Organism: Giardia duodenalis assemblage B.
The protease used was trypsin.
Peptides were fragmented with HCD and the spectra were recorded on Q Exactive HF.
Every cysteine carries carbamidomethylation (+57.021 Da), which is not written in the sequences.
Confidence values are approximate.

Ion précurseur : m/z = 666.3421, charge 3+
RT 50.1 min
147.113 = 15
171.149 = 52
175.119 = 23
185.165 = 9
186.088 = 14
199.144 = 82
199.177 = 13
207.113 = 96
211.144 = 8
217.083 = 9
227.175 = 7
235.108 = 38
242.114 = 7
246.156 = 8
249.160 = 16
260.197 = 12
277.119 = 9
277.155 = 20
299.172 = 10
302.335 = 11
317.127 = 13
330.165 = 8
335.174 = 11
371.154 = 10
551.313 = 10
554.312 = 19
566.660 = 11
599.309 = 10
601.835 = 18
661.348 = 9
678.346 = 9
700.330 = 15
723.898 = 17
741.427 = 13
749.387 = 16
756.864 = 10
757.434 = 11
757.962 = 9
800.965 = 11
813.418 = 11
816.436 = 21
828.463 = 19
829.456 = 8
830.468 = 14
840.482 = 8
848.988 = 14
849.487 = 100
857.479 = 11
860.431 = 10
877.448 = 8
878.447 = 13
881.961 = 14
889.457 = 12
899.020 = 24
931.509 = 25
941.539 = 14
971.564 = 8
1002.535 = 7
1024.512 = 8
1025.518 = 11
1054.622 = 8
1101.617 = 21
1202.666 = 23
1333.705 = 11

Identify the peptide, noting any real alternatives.
SFMGQLMTGLTYIHNKR
Conf.: 99%

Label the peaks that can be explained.
175.12 y1; 554.31 y4; 830.47 y6; 931.51 y7; 1101.62 y9; 551.31 y9(2+); 1202.67 y10; 601.84 y10(2+); 1333.71 y11; 723.90 y12(2+); 816.44 y14(2+); 881.96 y15(2+); 235.11 b2; 207.11 a2; 299.17 int GQL; 317.13 int MGQ
Probably mixed in: FELKEPIIFQAETIGMK/3 at m/z 665.36, with 147.11 y1; 277.12 b2; 335.17 y3; 678.35 y6; 749.39 y7; 857.48 b7; 877.45 y8; 1024.51 y9